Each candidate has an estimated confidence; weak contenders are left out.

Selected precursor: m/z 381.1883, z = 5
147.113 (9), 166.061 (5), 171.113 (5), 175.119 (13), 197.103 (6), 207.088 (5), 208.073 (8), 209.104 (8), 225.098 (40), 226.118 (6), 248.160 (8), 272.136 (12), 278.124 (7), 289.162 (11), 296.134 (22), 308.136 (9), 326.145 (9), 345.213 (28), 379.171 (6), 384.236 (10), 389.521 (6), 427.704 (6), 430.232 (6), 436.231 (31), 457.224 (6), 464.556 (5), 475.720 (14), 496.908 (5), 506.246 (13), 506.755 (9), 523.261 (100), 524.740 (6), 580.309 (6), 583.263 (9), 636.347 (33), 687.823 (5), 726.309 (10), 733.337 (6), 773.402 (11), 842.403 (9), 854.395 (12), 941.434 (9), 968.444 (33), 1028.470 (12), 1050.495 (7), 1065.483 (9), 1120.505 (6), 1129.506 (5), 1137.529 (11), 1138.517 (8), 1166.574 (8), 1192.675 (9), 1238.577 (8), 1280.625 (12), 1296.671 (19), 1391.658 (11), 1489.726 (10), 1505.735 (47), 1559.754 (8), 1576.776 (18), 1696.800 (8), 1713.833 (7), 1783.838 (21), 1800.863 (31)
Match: TSHAPQNHQQHLSFNR
Assignment confidence: confident, 99%
Formula: C80H120N30O25; Monoisotopic mass: 1900.9041 Da; Precursor error: +0.5 ppm; Intensity explained: 61%; Bond coverage: 12 of 15; Protein: Decapping nuclease (NEMVEDRAFT_v1g221590, A7T2Z5); Taxon: Nematostella vectensis; Precursor neutral mass: 1900.905 Da
Labelled peaks: 175.119: y1; 289.162: y2; 436.231: y3; 523.261: y4; 636.347: y5; 773.402: y6; 1166.574: y9; 1280.625: y10; 1505.735: y12; 1576.776: y13; 1713.833: y14; 1800.863: y15; 326.145: b3; 1129.506: b10; 272.136: y2-NH3; 506.755: y8-NH3 2+; 1391.658: y11-NH3; 1559.754: y13-NH3; 1696.800: y14-NH3; 1783.838: y15-NH3; 308.136: b3-H2O; 379.171: b4-H2O; 197.103: internal SH-CO; 207.088: internal SH-H2O; 209.104: internal HA; 225.098: internal SH; 226.118: internal PQ; 278.124: internal SHA-H2O; 296.134: internal SHA; 733.337: internal PQNHQQ

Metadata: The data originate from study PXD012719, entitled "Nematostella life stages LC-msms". Material from Nematostella vectensis was analysed. The digest was prepared with trypsin. For these measurements the instrument was Q Exactive. The software merged each recognised isotope cluster into one peak at charge 1.